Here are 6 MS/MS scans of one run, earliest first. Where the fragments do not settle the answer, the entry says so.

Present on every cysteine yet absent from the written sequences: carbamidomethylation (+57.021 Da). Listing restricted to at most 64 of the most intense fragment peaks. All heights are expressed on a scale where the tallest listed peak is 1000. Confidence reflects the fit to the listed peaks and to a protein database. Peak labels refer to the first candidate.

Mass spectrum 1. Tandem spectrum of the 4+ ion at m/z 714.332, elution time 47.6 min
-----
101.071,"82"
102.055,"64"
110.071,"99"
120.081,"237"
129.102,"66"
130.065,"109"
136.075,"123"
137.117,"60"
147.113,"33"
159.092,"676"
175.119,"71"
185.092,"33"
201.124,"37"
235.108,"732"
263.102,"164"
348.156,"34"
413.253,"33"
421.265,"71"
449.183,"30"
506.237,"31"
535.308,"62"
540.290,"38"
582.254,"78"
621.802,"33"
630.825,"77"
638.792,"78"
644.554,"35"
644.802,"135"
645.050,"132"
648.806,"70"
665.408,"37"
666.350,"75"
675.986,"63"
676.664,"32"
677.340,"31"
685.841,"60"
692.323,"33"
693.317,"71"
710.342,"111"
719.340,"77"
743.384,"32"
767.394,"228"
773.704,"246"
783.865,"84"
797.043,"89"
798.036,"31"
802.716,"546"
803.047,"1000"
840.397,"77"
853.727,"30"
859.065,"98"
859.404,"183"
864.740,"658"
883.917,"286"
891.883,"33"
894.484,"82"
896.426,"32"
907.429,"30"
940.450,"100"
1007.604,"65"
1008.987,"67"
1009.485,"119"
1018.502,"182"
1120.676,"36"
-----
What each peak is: 719.340 y11++, 783.865 y12++ +E, 840.397 y13++ +I, 883.917 y14++ +S, 940.450 y15++ +I, 1008.987 y16++ +H, 773.704 y19+++ +SSQ, 802.716 y20+++ +S, 864.740 y21+++ +W, 648.806 y21++++, 263.102 b2 +DF, 449.183 b3 +W, 644.802 b11++, 710.342 y11-H2O++, 235.108 a2, 101.071 Imm-Q, 102.055 Imm-E, 110.071 Imm-H, 120.081 Imm-F, 136.075 Imm-Y, 159.092 Imm-W, 803.047 y20+++ isotope, 1009.485 y16++ isotope
Call: DFWSSSQHISIEGQ(deam)KEEERYERI
ID confidence: 90%
Could also be: none in contention
Modified residues: deamidation on Q14 | Theoretical neutral mass: 2853.3206 Da | Bonds covered: 9 of 22 | Observed mass: 2853.299 Da | Residues the ladder does not order: D1-F2, S5-Q7, G13-I23

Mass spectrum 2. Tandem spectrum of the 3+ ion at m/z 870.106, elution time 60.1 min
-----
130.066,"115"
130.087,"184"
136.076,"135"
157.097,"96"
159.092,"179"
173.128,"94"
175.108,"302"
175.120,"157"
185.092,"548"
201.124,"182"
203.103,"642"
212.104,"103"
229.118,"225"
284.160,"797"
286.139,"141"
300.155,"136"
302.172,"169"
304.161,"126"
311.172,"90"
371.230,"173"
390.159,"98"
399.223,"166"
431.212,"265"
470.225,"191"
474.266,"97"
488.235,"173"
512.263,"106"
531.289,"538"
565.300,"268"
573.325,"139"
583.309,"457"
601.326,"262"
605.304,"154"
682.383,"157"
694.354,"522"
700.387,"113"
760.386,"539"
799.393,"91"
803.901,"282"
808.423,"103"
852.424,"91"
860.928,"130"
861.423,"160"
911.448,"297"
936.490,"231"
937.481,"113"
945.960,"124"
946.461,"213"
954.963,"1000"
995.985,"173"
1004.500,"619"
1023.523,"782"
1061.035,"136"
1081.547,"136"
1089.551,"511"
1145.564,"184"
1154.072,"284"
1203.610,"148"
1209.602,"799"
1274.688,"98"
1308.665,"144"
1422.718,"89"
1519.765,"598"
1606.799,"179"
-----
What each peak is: 1422.718 y12, 1519.765 y13 +P, 760.386 y13++, 1606.799 y14 +S, 803.901 y14++, 860.928 y15++ +N, 911.448 y16++ +T, 954.963 y17++ +S, 1004.500 y18++ +V, 1061.035 y19++ +L, 1154.072 y21++ +EG, 1203.610 y22++ +V, 203.103 b2 +TT, 302.172 b3 +V, 431.212 b4 +E, 488.235 b5 +G, 601.326 b6 +L, 700.387 b7 +V, 1089.551 b11, 852.424 y15-NH3++, 945.960 y17-H2O++, 946.461 y17-NH3++, 995.985 y18-NH3++, 1145.564 y21-NH3++, 185.092 b2-H2O, 284.160 b3-H2O, 470.225 b5-H2O, 583.309 b6-H2O, 682.383 b7-H2O, 175.108 a2, 229.118 VE internal, 286.139 VEG internal, 300.155 EGL internal, 390.159 STNS internal, 399.223 VEGL internal, 136.076 Imm-Y, 159.092 Imm-W, 861.423 y15++ isotope
Call: TTVEGLVSTNSPN(deam)VWSKYGGLERL
ID confidence: 90%
Could also be: none in contention
Modified residues: deamidation on N13 | Theoretical neutral mass: 2607.3180 Da | Bonds covered: 11 of 23 | Observed mass: 2607.296 Da | Residues the ladder does not order: N13-L24

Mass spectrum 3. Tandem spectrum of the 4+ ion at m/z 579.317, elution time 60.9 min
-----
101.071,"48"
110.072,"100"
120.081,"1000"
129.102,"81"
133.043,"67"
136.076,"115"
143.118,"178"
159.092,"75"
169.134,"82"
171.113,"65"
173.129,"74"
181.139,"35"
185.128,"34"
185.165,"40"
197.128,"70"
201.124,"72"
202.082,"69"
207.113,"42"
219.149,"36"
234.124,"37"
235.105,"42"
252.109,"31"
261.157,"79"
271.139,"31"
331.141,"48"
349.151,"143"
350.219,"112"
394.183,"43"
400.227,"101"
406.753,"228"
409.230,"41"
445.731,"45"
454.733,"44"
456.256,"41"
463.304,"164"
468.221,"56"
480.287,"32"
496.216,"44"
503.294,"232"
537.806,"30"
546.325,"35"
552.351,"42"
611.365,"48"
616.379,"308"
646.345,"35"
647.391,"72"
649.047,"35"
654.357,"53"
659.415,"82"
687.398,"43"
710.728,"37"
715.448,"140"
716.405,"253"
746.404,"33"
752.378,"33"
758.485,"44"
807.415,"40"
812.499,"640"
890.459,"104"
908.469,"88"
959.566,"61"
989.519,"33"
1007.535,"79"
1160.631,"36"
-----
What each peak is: 261.157 y2 +KN, 503.294 y4 +KN, 616.379 y5 +I, 715.448 y6 +V, 812.499 y7 +P, 406.753 y7++, 959.566 y8 +F, 480.287 y8++, 1160.631 y10 +SN, 654.357 y11++ +F, 350.219 b3 +LVH, 463.304 b4 +L, 647.391 b6 +PS, 807.415 b7 +C, 908.469 b8 +T, 454.733 b8++, 1007.535 b9 +V, 890.459 b8-H2O, 445.731 b8-H2O++, 989.519 b9-H2O, 185.165 a2, 169.134 PV-CO internal, 173.129 TV-CO internal, 197.128 PV internal, 201.124 TV internal, 202.082 SN internal, 207.113 FS-CO internal, 235.105 FS internal, 331.141 FSN-H2O internal, 349.151 FSN internal, 496.216 FSNF internal, 552.351 PVIKN internal, 110.072 Imm-H, 120.081 Imm-F, 133.043 Imm-C(cam)
Call: LVHLPSCTVFSNFPVIKNKN
ID confidence: 99%
Could also be: none in contention
Modified residues: only the fixed ones | Theoretical neutral mass: 2313.2304 Da | Bonds covered: 13 of 19 | Observed mass: 2313.239 Da | Residues the ladder does not order: L1-H3, P5-S6, S11-N12, K17-N18, K19-N20

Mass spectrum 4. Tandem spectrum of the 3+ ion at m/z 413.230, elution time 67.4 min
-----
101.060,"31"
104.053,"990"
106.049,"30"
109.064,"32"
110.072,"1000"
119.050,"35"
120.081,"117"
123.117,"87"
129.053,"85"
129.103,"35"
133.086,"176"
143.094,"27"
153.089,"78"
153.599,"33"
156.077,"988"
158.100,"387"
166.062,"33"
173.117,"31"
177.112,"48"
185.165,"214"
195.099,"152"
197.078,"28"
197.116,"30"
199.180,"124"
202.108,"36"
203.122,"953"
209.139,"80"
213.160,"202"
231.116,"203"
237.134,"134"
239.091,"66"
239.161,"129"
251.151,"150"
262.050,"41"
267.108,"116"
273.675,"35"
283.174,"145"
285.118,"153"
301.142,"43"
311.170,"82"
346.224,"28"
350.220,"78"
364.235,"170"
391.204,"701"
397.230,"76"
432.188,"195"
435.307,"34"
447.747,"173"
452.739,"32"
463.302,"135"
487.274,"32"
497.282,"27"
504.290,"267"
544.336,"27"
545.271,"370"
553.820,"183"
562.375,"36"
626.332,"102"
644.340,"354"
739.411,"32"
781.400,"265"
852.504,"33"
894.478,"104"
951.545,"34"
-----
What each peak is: 156.077 y1 +H, 285.118 y2 +E, 432.188 y3 +F, 545.271 y4 +L, 644.340 y5 +V, 781.400 y6 +H, 391.204 y6++, 894.478 y7 +L, 447.747 y7++, 504.290 y8++ +L, 553.820 y9++ +V, 231.116 b2 +MV, 267.108 y2-H2O, 626.332 y5-H2O, 203.122 a2, 185.165 VL-CO internal, 209.139 HV-CO internal, 213.160 VL internal, 237.134 HV internal, 251.151 LH internal, 350.220 LHV internal, 364.235 LLH internal, 463.302 VLLH internal, 104.053 Imm-M, 110.072 Imm-H, 120.081 Imm-F
Call: MVLLHVLFEH
ID confidence: 99%
Could also be: none in contention
Modified residues: none | Theoretical neutral mass: 1236.6689 Da | Bonds covered: 9 of 9 | Observed mass: 1236.668 Da | Residues the ladder does not order: none

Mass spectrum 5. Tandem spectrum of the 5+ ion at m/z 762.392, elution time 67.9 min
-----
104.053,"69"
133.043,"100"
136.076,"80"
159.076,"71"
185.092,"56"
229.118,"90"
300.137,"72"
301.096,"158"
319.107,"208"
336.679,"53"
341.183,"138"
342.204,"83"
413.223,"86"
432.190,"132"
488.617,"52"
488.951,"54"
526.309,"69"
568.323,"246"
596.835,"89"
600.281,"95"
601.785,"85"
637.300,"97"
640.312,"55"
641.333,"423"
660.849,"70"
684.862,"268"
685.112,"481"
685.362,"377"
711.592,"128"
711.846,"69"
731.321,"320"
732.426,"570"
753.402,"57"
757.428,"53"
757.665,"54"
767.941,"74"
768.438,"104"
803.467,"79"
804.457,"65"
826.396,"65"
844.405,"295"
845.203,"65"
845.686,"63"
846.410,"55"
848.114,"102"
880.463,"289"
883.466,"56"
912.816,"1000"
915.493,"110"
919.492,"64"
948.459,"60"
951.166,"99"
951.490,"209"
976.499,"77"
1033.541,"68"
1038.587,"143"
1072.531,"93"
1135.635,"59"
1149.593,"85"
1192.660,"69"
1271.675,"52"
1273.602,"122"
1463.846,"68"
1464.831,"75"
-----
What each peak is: 1463.846 y14, 732.426 y14++, 488.617 y14+++, 767.941 y15++ +A, 803.467 y16++ +A, 883.466 y17++ +C, 976.499 y19++ +DA, 1271.675 y25++, 848.114 y25+++, 880.463 y26+++ +P, 912.816 y27+++ +P, 951.166 y28+++ +D, 159.076 b2 +AS, 319.107 b3 +C, 432.190 b4 +L, 600.281 b6 +PA, 731.321 b7 +M, 844.405 b8 +L, 1072.531 b10 +LD, 301.096 b3-H2O, 826.396 b8-H2O, 229.118 LD internal, 300.137 PAM internal, 342.204 LLD internal, 413.223 LPAM internal, 526.309 PAMLL internal, 641.333 PAMLLD internal, 104.053 Imm-M, 133.043 Imm-C(cam), 488.951 y14+++ isotope, 768.438 y15++ isotope
Call: ASCLPAMLLDPPPGSHVIDACAAPGNKTSHLAALLKN
ID confidence: 90%
Could also be: none in contention
Modified residues: only the fixed ones | Theoretical neutral mass: 3806.9270 Da | Bonds covered: 15 of 36 | Observed mass: 3806.924 Da | Residues the ladder does not order: A1-S2, P5-A6, P13-I18, D19-A20, P24-N37

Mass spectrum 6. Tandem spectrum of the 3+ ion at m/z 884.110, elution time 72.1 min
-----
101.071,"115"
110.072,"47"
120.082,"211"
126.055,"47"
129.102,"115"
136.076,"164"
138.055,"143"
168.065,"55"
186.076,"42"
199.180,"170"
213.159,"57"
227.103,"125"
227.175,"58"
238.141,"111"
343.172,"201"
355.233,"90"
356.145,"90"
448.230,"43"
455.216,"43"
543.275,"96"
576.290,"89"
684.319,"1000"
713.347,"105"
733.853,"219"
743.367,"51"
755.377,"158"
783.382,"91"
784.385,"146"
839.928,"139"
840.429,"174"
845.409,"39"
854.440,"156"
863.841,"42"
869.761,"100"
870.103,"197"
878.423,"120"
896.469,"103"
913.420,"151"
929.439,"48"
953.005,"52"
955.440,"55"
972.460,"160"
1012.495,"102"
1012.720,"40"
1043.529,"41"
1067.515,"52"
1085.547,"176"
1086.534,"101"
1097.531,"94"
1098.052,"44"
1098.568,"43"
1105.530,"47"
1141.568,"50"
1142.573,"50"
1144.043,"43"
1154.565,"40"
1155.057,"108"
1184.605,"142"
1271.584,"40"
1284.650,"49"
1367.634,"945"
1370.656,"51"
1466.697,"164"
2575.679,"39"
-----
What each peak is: 448.230 y3 +SWR, 576.290 y4 +Q, 713.347 y5 +H, 784.385 y6 +A, 913.420 y7 +E, 1012.495 y8 +V, 1367.634 y11 +PEE, 684.319 y11++, 1466.697 y12 +V, 733.853 y12++, 783.382 y13++ +V, 839.928 y14++ +L, 896.469 y15++ +L, 953.005 y16++ +L, 1155.057 y19++ +N(deam)CE, 199.180 LL-CO internal, 213.159 LV internal, 227.103 PE internal, 227.175 LL internal, 356.145 PEE internal, 455.216 VPEE internal, 101.071 Imm-Q, 110.072 Imm-H, 840.429 y14++ isotope
Call: RGKN(deam)CELLLVVPEEVEAHQSWR
ID confidence: 70%
Could also be: RGKNCELLLVVPEEVEAHQSWR picked at isotope +1 (20%)
The extra dalton could be deamidation or an isotope peak.
Observed mass: 2649.308 Da

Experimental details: The sample is from Homo sapiens. Experimental condition: strain: Jurkat; extract: K-GG peptide immunoprecipitation; method: SILAC triple labelling (light/medium/heavy), basic reversed-phase fractionation; fraction: basic reversed-phase fraction 4. Which fragmentation method? HCD.